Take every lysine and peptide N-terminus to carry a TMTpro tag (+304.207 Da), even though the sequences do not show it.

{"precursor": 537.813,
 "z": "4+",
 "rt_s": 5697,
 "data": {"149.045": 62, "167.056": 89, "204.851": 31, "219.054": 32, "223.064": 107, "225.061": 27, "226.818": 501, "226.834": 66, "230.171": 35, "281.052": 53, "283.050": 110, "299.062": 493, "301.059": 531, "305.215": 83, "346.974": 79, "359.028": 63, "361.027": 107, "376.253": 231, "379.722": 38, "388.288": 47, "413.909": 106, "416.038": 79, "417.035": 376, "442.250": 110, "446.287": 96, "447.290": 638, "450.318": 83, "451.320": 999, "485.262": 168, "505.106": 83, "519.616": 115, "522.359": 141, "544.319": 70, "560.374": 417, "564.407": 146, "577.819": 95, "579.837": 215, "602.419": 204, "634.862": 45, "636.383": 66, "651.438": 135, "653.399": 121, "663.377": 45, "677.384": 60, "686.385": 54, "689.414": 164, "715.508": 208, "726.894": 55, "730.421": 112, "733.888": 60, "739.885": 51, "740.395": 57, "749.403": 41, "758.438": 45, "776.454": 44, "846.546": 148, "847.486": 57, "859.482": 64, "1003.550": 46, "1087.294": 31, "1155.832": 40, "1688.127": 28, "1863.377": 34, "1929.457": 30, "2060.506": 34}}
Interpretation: AALESTLAAITESLK + a sodium ion in place of a proton (+21.982 Da) (site open) (confidence 0.90)
Observed mass: 2147.223 Da
Annotated peaks:
305.22  cleaved tag
376.25  b1
447.29  b2
451.32  y1
544.32  y7(2+)
560.37  b3
564.41  y2
579.84  y8(2+)
636.38  y9(2+)
651.44  y3
689.41  b4
730.42  y11(2+)
758.44  b5-H2O
776.45  b5
859.48  b6-H2O

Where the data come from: Digest: trypsin. Acquisition instrument: Orbitrap Fusion Lumos.